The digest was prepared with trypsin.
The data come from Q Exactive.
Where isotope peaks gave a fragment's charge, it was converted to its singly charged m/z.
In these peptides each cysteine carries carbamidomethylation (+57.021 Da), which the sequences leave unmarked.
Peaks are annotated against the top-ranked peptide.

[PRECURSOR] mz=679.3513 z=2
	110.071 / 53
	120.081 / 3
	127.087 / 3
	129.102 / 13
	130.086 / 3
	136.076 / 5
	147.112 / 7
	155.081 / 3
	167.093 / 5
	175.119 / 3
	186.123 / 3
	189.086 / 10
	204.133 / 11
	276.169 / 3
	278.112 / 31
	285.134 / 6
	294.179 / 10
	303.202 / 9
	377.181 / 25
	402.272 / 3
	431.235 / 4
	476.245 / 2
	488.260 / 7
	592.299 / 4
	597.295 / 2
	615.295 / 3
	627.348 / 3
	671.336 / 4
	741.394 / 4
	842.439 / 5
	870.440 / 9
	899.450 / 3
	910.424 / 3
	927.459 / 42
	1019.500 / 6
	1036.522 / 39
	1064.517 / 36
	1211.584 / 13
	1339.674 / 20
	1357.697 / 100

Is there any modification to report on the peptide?
No, none to report.

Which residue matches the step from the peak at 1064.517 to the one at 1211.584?
The match is phenylalanine (F): gap 147.067, residue mass 147.068.

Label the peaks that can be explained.
1357.697 = parent, 110.071 = H immonium, 927.459 = b9, 1036.522 = a10, 1064.517 = b10, 1211.584 = b11, 129.102 = y1-H2O, 294.179 = y2, 870.440 = b8, 147.112 = y1, 488.260 = y4, 842.439 = a8, 592.299 = y11-H2O++, 431.235 = y3, 741.394 = b7, 627.348 = b6, 910.424 = b9-NH3, 120.081 = F immonium, 130.086 = y1-NH3, 276.169 = y2-H2O, 597.295 = b11-H2O++

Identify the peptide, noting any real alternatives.
  RANTAINEGHFK (firm, 99%)

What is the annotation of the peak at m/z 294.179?
Assignment for m/z 294.179: y2, i.e. the last 2 residues (FK), charge 1+.